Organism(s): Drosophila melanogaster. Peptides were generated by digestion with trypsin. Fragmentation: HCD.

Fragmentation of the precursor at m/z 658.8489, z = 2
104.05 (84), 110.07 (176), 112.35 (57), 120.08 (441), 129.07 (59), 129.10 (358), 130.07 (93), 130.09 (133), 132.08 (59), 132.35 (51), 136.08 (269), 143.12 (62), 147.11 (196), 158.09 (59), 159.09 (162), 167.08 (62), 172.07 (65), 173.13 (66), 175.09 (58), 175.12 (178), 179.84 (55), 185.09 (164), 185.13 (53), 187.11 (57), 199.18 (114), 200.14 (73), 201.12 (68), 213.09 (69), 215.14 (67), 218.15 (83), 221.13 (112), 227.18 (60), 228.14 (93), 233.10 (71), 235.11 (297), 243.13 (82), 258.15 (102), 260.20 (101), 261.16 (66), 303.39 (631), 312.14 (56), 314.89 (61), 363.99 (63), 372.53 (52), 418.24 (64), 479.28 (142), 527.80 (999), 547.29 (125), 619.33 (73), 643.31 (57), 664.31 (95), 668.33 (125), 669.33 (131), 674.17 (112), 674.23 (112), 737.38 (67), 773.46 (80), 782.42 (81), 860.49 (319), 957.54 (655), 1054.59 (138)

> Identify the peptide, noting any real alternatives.
DFPPSLLEATAR
Match confidence: near certain
Could also be: none in contention

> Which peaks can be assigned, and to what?
imm F 120.08 | y1-NH3+ 158.09 | internal PS-H2O 167.08 | internal SL-CO 173.13 | y1+ 175.12 | internal PS 185.09 | internal LL-CO 199.18 | internal SL 201.12 | internal LE-CO 215.14 | internal LL 227.18 | a2+ 235.11 | internal LE 243.13 | y4+ 418.24 | y9++ 479.28 | y10++ 527.80 | y5+ 547.29 | y7+ 773.46 | y8+ 860.49 | y9+ 957.54 | y10+ 1054.59